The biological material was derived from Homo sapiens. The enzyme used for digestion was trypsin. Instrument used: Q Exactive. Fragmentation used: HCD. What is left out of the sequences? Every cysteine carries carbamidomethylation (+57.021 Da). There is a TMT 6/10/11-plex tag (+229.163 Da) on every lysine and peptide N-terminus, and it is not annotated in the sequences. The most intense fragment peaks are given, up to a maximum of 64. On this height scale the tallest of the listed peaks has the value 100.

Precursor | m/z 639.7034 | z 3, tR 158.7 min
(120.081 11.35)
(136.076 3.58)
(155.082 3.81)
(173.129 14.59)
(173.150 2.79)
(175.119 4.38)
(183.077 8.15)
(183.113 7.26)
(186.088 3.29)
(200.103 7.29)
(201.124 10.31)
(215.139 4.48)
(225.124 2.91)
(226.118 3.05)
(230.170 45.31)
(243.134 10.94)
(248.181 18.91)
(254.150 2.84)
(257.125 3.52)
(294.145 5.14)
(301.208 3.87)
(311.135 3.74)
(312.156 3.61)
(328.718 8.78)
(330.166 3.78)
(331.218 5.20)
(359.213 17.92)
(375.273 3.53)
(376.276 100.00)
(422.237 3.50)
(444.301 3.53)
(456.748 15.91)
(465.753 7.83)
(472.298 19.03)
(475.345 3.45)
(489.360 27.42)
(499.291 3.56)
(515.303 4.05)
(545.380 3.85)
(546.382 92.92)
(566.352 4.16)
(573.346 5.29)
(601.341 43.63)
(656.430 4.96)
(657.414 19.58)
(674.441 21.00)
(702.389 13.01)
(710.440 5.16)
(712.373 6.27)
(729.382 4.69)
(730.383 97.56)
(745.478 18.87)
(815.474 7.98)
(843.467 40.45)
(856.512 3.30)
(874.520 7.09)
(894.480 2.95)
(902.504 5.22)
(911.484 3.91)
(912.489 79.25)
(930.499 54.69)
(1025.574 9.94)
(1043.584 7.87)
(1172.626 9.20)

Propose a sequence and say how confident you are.
1. ELEELSLEAQGIK	99%

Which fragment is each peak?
{"173.13": "int LS-CO", "183.11": "int LS-H2O", "186.09": "int QG", "200.10": "int AQ", "201.12": "int LS", "215.14": "int LE-CO", "225.12": "int LE-H2O", "230.17": "tag ion", "243.13": "int LE", "257.13": "int AQG", "312.16": "int ELS-H2O", "330.17": "int ELS", "331.22": "a1", "359.21": "b1", "376.28": "y1", "444.30": "a2", "472.30": "b2", "489.36": "y2", "546.38": "y3", "573.35": "a3", "601.34": "b3", "656.43": "y4-H2O", "657.41": "y4-NH3", "674.44": "y4", "702.39": "a4", "712.37": "b4-H2O", "730.38": "b4", "745.48": "y5", "815.47": "a5", "843.47": "b5", "856.51": "y6-H2O", "874.52": "y6", "902.50": "a6", "912.49": "b6-H2O", "930.50": "b6", "1025.57": "b7-H2O", "1043.58": "b7", "1172.63": "b8"}

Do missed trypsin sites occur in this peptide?
Missed cleavages: none.

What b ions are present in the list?
b1, b2, b3, b4, b5, b6, b7 and b8.

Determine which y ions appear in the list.
y1, y2, y3, y4, y5 and y6.